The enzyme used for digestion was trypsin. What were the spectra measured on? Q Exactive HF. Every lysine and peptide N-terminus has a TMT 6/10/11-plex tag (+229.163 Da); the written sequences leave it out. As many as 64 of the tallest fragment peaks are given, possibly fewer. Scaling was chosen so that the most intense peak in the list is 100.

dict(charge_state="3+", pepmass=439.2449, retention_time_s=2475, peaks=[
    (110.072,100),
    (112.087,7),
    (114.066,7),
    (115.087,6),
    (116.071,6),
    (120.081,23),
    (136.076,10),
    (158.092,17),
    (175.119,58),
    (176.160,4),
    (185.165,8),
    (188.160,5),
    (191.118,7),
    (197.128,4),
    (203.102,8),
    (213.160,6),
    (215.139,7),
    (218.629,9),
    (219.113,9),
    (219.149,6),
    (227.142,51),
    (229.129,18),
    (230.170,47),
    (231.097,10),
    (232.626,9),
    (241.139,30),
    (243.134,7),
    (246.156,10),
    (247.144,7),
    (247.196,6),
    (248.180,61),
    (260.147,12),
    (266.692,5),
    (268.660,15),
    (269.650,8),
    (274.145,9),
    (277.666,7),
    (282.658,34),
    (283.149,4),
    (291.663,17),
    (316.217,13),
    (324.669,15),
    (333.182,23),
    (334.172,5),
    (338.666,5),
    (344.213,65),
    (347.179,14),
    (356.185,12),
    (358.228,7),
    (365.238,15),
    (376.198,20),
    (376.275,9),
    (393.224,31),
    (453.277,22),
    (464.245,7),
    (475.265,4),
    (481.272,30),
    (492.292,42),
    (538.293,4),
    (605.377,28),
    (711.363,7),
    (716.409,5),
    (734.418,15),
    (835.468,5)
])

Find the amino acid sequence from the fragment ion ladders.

In neutral form, the 3+ precursor at m/z 439.2449 has a mass of 1314.713 Da.

y series, C-terminal residue first, counted from water plus a proton (19.018):
y1 175.119: +156.101 = R
y2 246.156: +71.037 = A
y3 393.224: +147.068 = F
y4 492.292: +99.068 = V
y5 605.377: +113.085 = L/I
y6 734.418: +129.041 = E
y7 835.468: +101.050 = T
Last y -> MH+ (whole peptide): 480.25 = a mass that would fit H + N, after taking off the terminal +229.16

b ions read from the N-terminal end; the starting point is a proton (1.007):
b1 344.213: +343.206 = N with the terminal +229.16
b2 481.272: +137.059 = H
b4 711.363: +230.091 = a mass that would fit E + T, or M + V

The matching peptide is NHTEIVFAR; 1314.725 Da is its calculated mass. Caveat: nothing in these steps tells L from I.

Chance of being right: 99%
Marked peaks:
- 110.07: imm. H
- 112.09: imm. R-NH3
- 120.08: imm. F
- 158.09: y1-NH3
- 175.12: y1
- 185.17: internal IV-CO
- 191.12: internal FA-CO
- 203.10: internal TE-CO
- 213.16: internal IV
- 215.14: internal EI-CO
- 219.11: internal FA
- 219.15: internal VF-CO
- 229.13: y2-NH3
- 230.17: intact tag
- 231.10: internal TE
- 232.63: b2-NH3++
- 241.14: b2++
- 243.13: internal EI
- 246.16: y2
- 247.14: internal VF
- 282.66: b3-H2O++
- 283.15: b3-NH3++
- 291.66: b3++
- 316.22: a1
- 344.21: b1
- 347.18: b4-H2O++
- 356.19: b4++
- 376.20: y3-NH3
- 393.22: y3
- 453.28: a2
- 464.25: b2-NH3
- 475.27: y4-NH3
- 481.27: b2
- 492.29: y4
- 605.38: y5
- 711.36: b4
- 716.41: y6-H2O
- 734.42: y6
- 835.47: y7